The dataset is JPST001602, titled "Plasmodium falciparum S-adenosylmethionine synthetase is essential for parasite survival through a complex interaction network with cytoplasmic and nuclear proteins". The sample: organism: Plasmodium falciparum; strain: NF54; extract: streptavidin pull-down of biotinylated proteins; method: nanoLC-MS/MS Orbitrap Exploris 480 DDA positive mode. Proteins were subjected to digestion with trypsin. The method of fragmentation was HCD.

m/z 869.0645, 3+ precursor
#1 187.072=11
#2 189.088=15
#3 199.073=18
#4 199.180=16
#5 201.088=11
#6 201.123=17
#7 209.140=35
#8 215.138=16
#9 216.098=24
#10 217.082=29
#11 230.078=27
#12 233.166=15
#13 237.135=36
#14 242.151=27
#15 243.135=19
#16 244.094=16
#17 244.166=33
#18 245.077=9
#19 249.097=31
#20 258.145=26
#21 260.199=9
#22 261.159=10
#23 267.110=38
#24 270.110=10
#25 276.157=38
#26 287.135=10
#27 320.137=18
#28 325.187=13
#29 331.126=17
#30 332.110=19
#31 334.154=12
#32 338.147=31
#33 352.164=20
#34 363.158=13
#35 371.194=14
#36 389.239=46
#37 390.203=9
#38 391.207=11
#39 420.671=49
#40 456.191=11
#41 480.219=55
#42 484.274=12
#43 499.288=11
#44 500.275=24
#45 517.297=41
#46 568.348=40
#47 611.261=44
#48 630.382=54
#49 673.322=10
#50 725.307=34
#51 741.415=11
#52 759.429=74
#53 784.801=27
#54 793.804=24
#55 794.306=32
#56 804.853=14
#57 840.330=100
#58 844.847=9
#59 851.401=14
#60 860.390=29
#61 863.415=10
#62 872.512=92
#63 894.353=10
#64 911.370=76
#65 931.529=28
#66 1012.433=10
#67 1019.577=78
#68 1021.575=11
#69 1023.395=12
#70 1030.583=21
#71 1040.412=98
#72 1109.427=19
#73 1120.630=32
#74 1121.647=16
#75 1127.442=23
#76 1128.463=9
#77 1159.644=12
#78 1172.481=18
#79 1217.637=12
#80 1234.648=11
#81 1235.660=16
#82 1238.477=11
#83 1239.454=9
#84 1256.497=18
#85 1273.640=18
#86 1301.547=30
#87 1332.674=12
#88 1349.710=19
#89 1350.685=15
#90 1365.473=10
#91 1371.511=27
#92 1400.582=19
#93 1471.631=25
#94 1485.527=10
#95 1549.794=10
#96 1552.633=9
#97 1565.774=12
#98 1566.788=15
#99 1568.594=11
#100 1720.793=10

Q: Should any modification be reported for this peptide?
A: No, there is none to report.

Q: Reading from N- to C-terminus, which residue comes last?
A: Lysine, K.

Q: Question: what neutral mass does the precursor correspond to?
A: Multiplying (m/z − 1.00728) by 3 gives a neutral mass of 2604.172 Da.

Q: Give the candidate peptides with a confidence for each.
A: HVDQMNDAESEDNTFLELQLEK
Est. probability: 99%

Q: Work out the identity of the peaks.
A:
mz,ion
840.330,b7+
1040.412,b9+
872.512,y7+
1019.577,y8+
911.370,b8+
759.429,y6+
480.219,b4+
630.382,y5+
420.671,b7++
389.239,y3+
611.261,b5+
517.297,y4+
276.157,y2+
237.135,b2+
209.140,a2+
725.307,b6+
1120.630,y9+
794.306,b14++ isotope
217.082,internal-ES
1371.511,b12+
784.801,b14-H2O++
242.151,internal-LQ
230.078,internal-ND
258.145,y2-H2O+
793.804,b14++
216.098,internal-NT
500.275,y4-NH3+
1127.442,b10+
352.164,b3+
332.110,internal-SED
1109.427,b10-H2O+
243.135,internal-LE
1349.710,y11+
1256.497,b11+
199.073,internal-ES-H2O
331.126,internal-DNT
244.094,internal-DQ
1235.660,y10+ isotope
215.138,internal-LE-CO
233.166,internal-FL-CO
1566.788,y13+ isotope
189.088,internal-ES-CO
371.194,internal-ELQ
363.158,b6++
1565.774,y13+
1023.395,b9-NH3+
334.154,b3-H2O+
1217.637,y10-NH3+
1332.674,y11-NH3+
201.088,internal-AE
499.288,y4-H2O+
187.072,internal-DA
1234.648,y10+
741.415,y6-H2O+
456.191,b8++
1238.477,b11-H2O+
1568.594,b14-H2O+
261.159,internal-FL
894.353,b8-NH3+
390.203,internal-FLE
1239.454,b11-NH3+
245.077,internal-ED

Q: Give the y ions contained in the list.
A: y2, y3, y4, y5, y6, y7, y8, y9, y10, y11 and y13.